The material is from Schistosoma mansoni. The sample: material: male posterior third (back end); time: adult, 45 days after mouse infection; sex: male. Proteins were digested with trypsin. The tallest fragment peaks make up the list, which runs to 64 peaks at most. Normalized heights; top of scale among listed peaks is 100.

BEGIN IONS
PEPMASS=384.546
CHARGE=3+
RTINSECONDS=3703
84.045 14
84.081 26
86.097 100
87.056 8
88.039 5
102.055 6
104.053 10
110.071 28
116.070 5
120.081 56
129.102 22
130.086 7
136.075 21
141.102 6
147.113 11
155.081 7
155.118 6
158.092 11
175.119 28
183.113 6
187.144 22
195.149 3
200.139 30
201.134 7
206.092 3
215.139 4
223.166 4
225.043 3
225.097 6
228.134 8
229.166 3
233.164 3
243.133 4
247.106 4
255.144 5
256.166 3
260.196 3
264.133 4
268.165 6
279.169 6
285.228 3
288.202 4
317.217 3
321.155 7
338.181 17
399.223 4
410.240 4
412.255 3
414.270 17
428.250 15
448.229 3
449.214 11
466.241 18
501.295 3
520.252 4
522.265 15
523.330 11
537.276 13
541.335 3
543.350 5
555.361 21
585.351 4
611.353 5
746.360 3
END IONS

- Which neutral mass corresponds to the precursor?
  Subtract 1.00728 from the m/z and multiply the result by 3: 1150.616 Da.

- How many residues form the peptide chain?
  The peptide is 9 residues long.

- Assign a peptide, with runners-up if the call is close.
  - MKLELAQYR - firm

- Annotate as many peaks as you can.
  imm. L/I: 86.097
y1+: 175.119
imm. K-NH3: 84.081
imm. Y: 136.075
y3+: 466.241
y2+: 338.181
imm. E-H2O: 84.045
y4+: 537.276
y3-NH3+: 449.214
y1-NH3+: 158.092
imm. M: 104.053
y2-NH3+: 321.155
imm. E: 102.055
y4-NH3+: 520.252
y3-H2O+: 448.229

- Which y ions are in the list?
  y1, y2, y3 and y4.

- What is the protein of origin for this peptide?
  ATP synthase subunit alpha (G4VLJ0), residues 425 to 433.

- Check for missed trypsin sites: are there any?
  n = 1; after K2.